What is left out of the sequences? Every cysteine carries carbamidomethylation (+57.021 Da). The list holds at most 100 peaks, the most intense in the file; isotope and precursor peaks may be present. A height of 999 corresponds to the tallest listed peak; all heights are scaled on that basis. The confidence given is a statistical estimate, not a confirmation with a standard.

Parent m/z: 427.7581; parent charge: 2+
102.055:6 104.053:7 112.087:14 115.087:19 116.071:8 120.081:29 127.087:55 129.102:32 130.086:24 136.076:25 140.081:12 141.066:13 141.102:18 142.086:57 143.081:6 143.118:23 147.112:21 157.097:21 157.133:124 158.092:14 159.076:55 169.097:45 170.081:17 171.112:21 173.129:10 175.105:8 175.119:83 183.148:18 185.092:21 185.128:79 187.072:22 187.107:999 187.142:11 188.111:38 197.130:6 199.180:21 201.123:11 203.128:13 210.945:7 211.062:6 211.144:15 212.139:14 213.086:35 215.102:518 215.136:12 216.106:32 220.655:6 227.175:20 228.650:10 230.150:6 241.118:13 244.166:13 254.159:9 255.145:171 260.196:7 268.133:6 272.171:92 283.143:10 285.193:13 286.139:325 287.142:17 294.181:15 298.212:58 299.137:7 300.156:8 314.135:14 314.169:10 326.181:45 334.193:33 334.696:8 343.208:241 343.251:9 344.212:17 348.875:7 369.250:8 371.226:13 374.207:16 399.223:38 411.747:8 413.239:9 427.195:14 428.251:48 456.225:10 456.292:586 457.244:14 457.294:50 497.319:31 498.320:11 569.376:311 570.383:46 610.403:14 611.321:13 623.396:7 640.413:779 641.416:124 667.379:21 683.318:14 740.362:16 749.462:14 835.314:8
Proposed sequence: DVALLAPR
Match probability: 99%
Molecular formula: C38H67N11O11; Monoisotopic mass: 853.5022 Da; Matched intensity: 83%; Bond coverage: 6 of 7; Measured neutral mass: 853.502 Da
What each peak is: [(187.107, "a2"), (640.413, "y6"), (456.292, "y4"), (215.102, "b2"), (286.139, "b3"), (569.376, "y5"), (343.208, "y3"), (255.145, "y2-NH3"), (641.416, "y6 isotope"), (157.133, "internal AL-CO"), (272.171, "y2"), (175.119, "y1"), (185.128, "internal AL"), (298.212, "internal ALL"), (457.294, "y4 isotope"), (570.383, "y5 isotope"), (169.097, "internal AP"), (326.181, "y3-NH3"), (188.111, "a2 isotope"), (399.223, "b4"), (216.106, "b2 isotope"), (143.118, "internal VA-CO"), (171.112, "internal VA"), (199.180, "internal LL-CO"), (227.175, "internal LL"), (141.102, "internal AP-CO"), (344.212, "y3 isotope"), (287.142, "b3 isotope"), (158.092, "y1-NH3"), (112.087, "Imm-R-NH3"), (285.193, "y5++"), (371.226, "a4"), (228.650, "y4++"), (254.159, "y2-H2O"), (369.250, "internal ALLA")]

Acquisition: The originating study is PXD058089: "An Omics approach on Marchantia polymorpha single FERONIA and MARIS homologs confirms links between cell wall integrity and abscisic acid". The sample was sourced from Marchantia polymorpha. Recorded for this sample: run type: fraction series; material: thallus with rhizoids; pooled conditions: Tak-1, Tak-2, Mpfer-1, Mpmri-1; extract: strong cation exchange fractionation; fraction: SCX fraction 5. Peptides were produced with trypsin as the protease. Spectra from Q Exactive Plus, fragmentation method HCD.